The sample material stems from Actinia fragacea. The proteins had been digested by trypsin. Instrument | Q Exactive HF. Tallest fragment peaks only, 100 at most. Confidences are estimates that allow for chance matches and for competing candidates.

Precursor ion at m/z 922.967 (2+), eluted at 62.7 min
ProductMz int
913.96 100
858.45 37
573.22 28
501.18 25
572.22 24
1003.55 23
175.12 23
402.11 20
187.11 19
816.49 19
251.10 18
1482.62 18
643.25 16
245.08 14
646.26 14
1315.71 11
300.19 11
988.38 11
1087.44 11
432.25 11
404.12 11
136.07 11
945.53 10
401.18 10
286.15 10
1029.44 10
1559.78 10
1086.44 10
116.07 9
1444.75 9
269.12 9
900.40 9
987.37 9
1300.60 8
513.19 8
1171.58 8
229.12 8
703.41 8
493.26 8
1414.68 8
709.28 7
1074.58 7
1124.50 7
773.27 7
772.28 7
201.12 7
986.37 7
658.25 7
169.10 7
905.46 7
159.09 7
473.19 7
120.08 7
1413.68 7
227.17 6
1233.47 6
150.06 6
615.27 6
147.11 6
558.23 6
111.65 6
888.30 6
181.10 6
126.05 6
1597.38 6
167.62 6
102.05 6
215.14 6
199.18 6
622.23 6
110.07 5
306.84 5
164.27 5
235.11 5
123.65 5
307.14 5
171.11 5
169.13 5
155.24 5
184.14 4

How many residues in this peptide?
A total of 16 residues.

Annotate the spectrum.
175.12	y1
432.25	y4
703.41	y7
816.49	y8
945.53	y9
1074.58	y10
1315.71	y12
1444.75	y13
1559.78	y14
858.45	y15^2
286.15	b2
401.18	b3
900.40	b7
1029.44	b8
1300.60	b11
1413.68	b12
269.12	b2-NH3
513.19	b4-NH3
102.05	a1
913.96	parent-H2O^2
1414.68	b12 isotope

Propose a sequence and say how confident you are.
ERDELQEELSAISGLR
Probability correct: 0.99

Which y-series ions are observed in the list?
y1, y4, y7, y8, y9, y10, y12, y13, y14 and y15.

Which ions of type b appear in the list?
b2, b3, b7, b8, b11 and b12.